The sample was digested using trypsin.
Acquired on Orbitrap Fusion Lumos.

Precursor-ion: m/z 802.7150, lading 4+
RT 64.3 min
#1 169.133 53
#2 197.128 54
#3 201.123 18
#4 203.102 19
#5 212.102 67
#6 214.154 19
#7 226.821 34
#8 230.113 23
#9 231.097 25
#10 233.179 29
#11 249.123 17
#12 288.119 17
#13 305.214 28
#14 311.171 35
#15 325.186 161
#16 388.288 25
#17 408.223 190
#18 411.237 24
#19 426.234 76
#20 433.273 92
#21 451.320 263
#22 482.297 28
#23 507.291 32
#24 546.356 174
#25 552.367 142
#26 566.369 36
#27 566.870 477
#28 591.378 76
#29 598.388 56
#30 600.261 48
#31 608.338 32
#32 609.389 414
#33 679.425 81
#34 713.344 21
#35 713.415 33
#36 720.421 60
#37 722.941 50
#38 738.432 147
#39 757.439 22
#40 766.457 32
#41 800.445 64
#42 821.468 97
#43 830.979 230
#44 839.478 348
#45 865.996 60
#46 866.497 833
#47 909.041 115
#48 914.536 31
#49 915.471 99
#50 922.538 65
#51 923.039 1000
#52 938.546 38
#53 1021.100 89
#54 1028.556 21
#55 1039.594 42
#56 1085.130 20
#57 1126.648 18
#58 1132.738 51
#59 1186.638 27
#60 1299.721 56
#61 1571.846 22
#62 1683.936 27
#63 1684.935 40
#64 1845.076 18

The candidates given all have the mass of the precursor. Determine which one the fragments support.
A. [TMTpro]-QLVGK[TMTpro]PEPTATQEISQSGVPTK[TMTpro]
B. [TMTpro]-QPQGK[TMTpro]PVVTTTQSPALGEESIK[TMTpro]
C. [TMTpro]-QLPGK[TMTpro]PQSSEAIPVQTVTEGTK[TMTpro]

[TMTpro]-QLPGK[TMTpro]PQSSEAIPVQTVTEGTK[TMTpro], choice C.

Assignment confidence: firm, 99%
Marked peaks: 923.039 is b(12)++ | 866.497 is b(11)++ | 566.870 is b(5)++ | 609.389 is y(3) | 839.478 is y(5) | 451.320 is y(1) | 830.979 is b(10)++ | 546.356 is b(2) | 325.186 is PVQ internal | 738.432 is y(4) | 552.367 is y(2) | 821.468 is y(5)-H2O | 433.273 is b(1) | 1021.100 is b(14)++ | 679.425 is b(7)++ | 426.234 is PVQT internal | 591.378 is y(3)-H2O | 212.102 is QT-H2O internal | 720.421 is y(4)-H2O | 197.128 is PV internal | 169.133 is PV-CO internal | 1132.738 is b(5) | 722.941 is b(8)++ | 600.261 is PQSSEA internal | 1039.594 is y(7) | 938.546 is y(6) | 766.457 is b(9)++ | 305.214 is intact tag | 231.097 is TE internal | 411.237 is y(5)-H2O++ | 230.113 is QT internal | 1085.130 is b(15)++ | 203.102 is TE-CO internal | 1126.648 is b(16)-H2O++ | 1845.076 is b(12) | 201.123 is TV internal | 288.119 is SEA internal